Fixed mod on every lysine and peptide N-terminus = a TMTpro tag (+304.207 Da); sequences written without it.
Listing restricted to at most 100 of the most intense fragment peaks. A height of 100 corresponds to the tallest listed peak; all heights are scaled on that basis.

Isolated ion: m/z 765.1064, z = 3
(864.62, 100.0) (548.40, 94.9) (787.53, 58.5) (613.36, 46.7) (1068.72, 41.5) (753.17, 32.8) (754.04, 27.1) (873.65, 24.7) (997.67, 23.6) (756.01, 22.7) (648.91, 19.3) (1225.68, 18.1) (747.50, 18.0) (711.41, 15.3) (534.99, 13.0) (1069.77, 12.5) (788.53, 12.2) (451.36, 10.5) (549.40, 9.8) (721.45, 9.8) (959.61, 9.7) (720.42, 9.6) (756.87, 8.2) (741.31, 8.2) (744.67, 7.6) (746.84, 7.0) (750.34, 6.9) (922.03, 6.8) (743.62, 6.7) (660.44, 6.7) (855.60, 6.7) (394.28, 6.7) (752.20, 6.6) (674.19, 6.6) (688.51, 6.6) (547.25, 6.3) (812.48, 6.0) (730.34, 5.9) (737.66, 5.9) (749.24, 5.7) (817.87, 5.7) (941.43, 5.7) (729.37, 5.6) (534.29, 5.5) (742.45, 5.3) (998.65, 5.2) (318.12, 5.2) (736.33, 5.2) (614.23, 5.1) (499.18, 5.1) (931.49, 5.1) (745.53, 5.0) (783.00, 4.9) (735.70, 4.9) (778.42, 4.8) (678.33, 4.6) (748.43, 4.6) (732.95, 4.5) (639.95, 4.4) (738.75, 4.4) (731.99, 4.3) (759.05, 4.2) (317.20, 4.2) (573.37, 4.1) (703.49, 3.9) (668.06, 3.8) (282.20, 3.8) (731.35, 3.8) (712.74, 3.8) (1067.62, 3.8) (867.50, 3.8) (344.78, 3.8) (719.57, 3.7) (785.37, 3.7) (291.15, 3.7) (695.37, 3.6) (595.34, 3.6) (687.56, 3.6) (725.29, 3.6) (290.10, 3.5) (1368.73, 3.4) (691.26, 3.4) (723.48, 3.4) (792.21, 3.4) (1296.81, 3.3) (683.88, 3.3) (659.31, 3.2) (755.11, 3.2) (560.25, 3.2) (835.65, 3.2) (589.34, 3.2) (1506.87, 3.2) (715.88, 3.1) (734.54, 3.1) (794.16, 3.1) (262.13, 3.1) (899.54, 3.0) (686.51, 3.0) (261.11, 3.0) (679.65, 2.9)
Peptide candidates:
* GVQVVPIAPGDGSTYPK	99%
Modified residues: only the fixed ones
Chemical formula: C92[13C]14H171N21[15N]4O30
Calculated monoisotopic mass: 2292.2975 Da
Mass error: -0.0 ppm
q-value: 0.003
Protein: Peptidyl-prolyl cis-trans isomerase Fkbp12 (Fkbp12, P48375)
Precursor neutral mass: 2292.297 Da
Stretches of unproven order: G1-Q3, P6-I7, P9-G12
Peak labels:
  451.36 y1
  548.40 y2
  711.41 y3
  812.48 y4
  899.54 y5
  1225.68 y9
  613.36 y9 2+
  1296.81 y10
  648.91 y10 2+
  1506.87 y12
  589.34 b3
  688.51 b4
  787.53 b5
  997.67 b7
  1068.72 b8
  534.99 b8 2+
  741.31 b13 2+
  873.65 b15 2+
  922.03 b16 2+
  864.62 b15-H2O 2+
  549.40 y2 isotope
  788.53 b5 isotope
  998.65 b7 isotope
  1069.77 b8 isotope

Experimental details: Sample species: Drosophila melanogaster. The study maps proteins in proximity to the receptor tyrosine kinase Alk in the Drosophila larval brain by in vivo proximity labelling with BirA*, TurboID and miniTurbo fused to endogenous Alk via CRISPR/Cas9 knock-in. Biotinylated proteins were enriched on streptavidin and quantified by multiplexed TMTpro LC-MS/MS against control brains. Sample details: material: larval brain; extract: streptavidin pull-down of biotinylated proteins. The proteins were cleaved with trypsin. Fragmentation: CID; instrument: Orbitrap Fusion Lumos. MS2 resolution: low (0.5 m/z tolerance).